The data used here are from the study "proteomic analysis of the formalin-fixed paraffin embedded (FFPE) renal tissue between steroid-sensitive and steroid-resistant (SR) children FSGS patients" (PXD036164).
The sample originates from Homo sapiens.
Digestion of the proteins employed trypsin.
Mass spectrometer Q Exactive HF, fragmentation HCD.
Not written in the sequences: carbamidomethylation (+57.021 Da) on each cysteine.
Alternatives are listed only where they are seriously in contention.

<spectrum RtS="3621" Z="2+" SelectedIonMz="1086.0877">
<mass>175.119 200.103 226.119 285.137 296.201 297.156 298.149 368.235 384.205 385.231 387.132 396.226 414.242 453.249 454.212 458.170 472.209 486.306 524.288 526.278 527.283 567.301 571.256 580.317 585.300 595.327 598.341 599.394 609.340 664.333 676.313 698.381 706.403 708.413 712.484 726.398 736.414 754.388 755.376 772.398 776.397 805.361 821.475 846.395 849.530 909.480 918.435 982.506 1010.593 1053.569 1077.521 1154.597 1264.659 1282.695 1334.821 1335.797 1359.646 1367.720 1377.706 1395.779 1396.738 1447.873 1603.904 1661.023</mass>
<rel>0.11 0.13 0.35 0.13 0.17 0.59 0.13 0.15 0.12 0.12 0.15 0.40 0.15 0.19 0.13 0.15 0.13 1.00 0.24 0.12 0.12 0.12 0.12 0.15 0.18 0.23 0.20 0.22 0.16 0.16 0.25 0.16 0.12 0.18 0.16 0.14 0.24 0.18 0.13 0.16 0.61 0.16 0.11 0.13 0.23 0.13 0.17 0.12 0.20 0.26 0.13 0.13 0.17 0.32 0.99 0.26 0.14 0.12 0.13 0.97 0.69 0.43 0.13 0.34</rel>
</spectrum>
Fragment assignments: 200.103 internal-GAA; 285.137 b(2); 297.156 internal-PQA; 384.205 b(3); 396.226 internal-PQAV; 453.249 internal-PQAVG; 524.288 internal-PQAVGA; 527.283 b(10)^2; 580.317 b(5)-18; 598.341 b(5); 698.381 b(13)^2; 754.388 b(7)-18; 772.398 b(7); 776.397 y(8); 1053.569 b(10); 1264.659 b(12)-18; 1282.695 b(12); 1395.779 b(13)
Peptide call: HFVTISSPLATQIPQAVGAAY
Confidence in the match: 80%
Could also be: another sequence or form (20%)
Precursor neutral mass: 2170.161 Da